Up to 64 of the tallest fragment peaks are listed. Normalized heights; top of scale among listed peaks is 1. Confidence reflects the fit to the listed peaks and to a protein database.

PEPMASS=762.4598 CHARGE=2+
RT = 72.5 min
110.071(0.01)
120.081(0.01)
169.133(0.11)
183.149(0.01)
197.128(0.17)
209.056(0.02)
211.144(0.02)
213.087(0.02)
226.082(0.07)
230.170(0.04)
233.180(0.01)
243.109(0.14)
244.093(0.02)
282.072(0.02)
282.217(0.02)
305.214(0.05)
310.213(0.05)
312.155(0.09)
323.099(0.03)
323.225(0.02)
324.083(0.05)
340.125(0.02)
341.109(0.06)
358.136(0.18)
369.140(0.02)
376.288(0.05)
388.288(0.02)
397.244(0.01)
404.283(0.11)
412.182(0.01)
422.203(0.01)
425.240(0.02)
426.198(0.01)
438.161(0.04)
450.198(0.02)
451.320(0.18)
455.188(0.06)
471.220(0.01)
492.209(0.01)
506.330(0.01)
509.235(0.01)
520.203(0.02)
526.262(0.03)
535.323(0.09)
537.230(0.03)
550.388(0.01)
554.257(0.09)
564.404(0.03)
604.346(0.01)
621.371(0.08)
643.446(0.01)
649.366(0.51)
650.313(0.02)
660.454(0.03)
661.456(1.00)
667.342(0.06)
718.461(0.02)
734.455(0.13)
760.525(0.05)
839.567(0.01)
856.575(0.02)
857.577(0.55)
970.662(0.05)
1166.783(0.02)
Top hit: NQDPVIPVPLK[TMTpro] - 99%
PTMs: a TMTpro tag on K11
Calculated monoisotopic mass: 1522.9044 Da
Share of listed intensity explained: 69%
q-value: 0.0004
Protein: Microtubule-associated protein 6 (Map6, Q63560)
Protein positions: 887-897
Protein's organism: Rattus norvegicus
Neutral mass: 1522.905 Da
Residues whose order the peaks leave open: N1-Q2
Matched peaks: 169.133 -> PV-CO internal; 183.149 -> IP-CO internal; 197.128 -> PV internal; 211.144 -> IP internal; 213.087 -> DP internal; 226.082 -> b2-NH3; 243.109 -> b2; 244.093 -> QD internal; 305.214 -> tag ion; 310.213 -> PVI internal; 312.155 -> DPV internal; 340.125 -> b3-H2O; 341.109 -> b3-NH3; 358.136 -> b3; 425.240 -> DPVI internal; 438.161 -> b4-NH3; 451.320 -> y1; 455.188 -> b4; 506.330 -> PVIPV internal; 526.262 -> a5; 537.230 -> b5-NH3; 554.257 -> b5; 564.404 -> y2; 643.446 -> y3-H2O; 650.313 -> b6-NH3; 661.456 -> y3; 667.342 -> b6; 760.525 -> y4; 857.577 -> y5; 970.662 -> y6; 1166.783 -> y8

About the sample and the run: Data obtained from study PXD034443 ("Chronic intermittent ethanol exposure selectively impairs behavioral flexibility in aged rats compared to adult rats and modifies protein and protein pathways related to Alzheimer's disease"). Sample: Rattus norvegicus. Sample conditions: material: hippocampus; time: young adult (8 weeks old at start); tmt mix: ethanol gavage and water gavage rats; fraction: 23. Digestion protease: trypsin. The instrument was Q Exactive HF.